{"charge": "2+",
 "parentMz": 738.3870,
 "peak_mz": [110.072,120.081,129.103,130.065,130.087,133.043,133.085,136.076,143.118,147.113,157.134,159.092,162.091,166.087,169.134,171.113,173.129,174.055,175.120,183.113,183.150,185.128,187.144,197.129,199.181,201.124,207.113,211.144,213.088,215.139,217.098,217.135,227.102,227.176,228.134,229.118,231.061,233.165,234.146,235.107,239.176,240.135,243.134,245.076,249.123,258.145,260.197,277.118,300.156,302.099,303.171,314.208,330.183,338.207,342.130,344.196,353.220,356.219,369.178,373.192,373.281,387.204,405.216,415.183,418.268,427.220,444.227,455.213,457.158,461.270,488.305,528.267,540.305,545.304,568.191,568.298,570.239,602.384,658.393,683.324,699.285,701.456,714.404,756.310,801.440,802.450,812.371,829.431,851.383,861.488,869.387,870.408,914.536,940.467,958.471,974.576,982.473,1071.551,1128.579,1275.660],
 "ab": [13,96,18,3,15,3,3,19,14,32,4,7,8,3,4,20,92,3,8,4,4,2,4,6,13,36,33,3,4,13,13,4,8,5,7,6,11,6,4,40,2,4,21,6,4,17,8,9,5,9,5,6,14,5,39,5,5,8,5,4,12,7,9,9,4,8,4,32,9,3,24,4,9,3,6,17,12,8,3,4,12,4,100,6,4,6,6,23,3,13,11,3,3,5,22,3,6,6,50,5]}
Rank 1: FSIGLEDPEDLIK (near certain, 99%)
Chemical formula: C67H106N14O23
Matched intensity: 72%
Bonds covered: 10 of 12
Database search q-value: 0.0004
Precursor neutral mass: 1474.759 Da
Peak assignments:
120.08 imm F
129.10 y1-H2O
130.09 y1-NH3
143.12 IG-CO internal
147.11 y1
171.11 IG internal
173.13 SI-CO internal
183.11 SI-H2O internal
199.18 LI-CO internal
201.12 SI internal
207.11 a2
213.09 DP internal
215.14 LE-CO internal
217.10 b2-H2O
227.10 PE internal
227.18 LI internal
229.12 DL internal
235.11 b2
240.14 SIG-H2O internal
243.13 LE internal
245.08 ED internal
258.15 SIG internal
260.20 y2
300.16 GLE internal
330.18 b3-H2O
342.13 EDP internal
373.28 y3
387.20 b4-H2O
405.22 b4
415.18 GLED internal
455.21 LEDP internal
457.16 DPED internal
488.31 y4
568.30 PEDLI internal
714.40 y6
829.43 y7
940.47 y8-H2O
958.47 y8
1071.55 y9
1128.58 y10

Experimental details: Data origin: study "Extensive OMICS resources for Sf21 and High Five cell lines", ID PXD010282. Organisms in this study: Spodoptera frugiperda and Trichoplusia ni. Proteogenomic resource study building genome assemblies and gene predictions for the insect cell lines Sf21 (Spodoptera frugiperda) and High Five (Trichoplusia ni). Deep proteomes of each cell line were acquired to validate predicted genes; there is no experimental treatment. Experimental condition: strain: Sf21; material: cells; extract: tryptic peptides, high pH reversed-phase prefractionated; method: MaxQuant Andromeda peak list, HCD FTMS. The proteins had been digested by trypsin. The peak lists were processed by MaxQuant, which moves fragments of known charge to their 1+ m/z.